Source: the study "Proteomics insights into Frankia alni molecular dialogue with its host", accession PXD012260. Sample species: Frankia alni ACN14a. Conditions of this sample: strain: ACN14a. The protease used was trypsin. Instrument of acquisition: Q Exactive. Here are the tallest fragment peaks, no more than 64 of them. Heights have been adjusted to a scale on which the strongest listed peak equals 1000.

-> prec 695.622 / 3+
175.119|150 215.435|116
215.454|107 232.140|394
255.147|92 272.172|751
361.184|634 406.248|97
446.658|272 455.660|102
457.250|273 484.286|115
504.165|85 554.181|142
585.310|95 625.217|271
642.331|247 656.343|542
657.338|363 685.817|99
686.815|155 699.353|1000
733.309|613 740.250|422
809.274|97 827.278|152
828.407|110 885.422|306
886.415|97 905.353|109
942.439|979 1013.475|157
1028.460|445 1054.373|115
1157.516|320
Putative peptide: HADDDADSTGSAGGEGGQGQPR 99%
PTMs: none
Elemental formula: C79H121N29O38
Calculated monoisotopic mass: 2083.8427 Da
Share of listed intensity explained: 57%
Bond coverage: 14 of 21
Order not shown by the fragments: H1-D5, G10-S11, G14-E15, G19-Q20
Explained peaks: {"175.119": "y1+", "272.172": "y2+", "457.250": "y4+", "585.310": "y5+", "642.331": "y6+", "699.353": "y7+", "885.422": "y9+", "942.439": "y10+", "1013.475": "y11+", "1157.516": "y13+", "554.181": "b5+", "625.217": "b6+", "740.250": "b7+", "827.278": "b8+", "255.147": "y2-NH3+", "809.274": "b8-H2O+", "455.660": "b9-H2O++", "1054.373": "b11-H2O+"}
Probable second peptide in the scan: IVRDGDAGEDEGR/2 at m/z 694.82, with y2+ 232.140, y3+ 361.184, b4+ 484.286, y7+ 733.309, y9+ 905.353, b10+ 1028.460